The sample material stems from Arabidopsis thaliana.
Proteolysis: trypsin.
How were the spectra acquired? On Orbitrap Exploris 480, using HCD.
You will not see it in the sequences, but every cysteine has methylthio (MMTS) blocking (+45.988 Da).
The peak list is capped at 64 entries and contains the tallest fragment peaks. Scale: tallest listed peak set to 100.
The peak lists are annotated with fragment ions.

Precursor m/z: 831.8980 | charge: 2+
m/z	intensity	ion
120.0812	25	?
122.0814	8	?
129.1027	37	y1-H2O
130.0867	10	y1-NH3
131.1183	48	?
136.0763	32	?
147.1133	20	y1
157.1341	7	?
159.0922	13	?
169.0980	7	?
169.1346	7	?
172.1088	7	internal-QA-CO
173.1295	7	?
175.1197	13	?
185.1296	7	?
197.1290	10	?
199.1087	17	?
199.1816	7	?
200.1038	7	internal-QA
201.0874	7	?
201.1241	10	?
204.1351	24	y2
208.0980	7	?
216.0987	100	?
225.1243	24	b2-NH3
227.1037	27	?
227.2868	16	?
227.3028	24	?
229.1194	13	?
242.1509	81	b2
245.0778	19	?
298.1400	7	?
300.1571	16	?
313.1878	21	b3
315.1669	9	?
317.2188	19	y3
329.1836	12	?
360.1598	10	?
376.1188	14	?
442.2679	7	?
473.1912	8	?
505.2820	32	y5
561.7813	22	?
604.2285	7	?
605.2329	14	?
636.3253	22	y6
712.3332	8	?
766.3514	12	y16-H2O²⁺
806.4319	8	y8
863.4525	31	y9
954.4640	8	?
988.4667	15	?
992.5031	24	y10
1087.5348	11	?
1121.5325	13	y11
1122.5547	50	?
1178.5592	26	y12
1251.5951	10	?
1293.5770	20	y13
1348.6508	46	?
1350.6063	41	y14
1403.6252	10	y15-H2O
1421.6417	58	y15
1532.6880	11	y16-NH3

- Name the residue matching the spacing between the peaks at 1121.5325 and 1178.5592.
  The separation is 57.0267, consistent with glycine (G) at residue mass 57.0215.

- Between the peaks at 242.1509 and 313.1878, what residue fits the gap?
  The gap comes to 71.0369. The residue that fits is alanine (A), residue mass 71.0371.

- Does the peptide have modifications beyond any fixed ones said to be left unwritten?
  Yes. On the peptide: deamidation on N5.

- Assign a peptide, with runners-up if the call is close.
  1. LQAGN[Deamidated]GEEGGLMGMLGK, probability 99%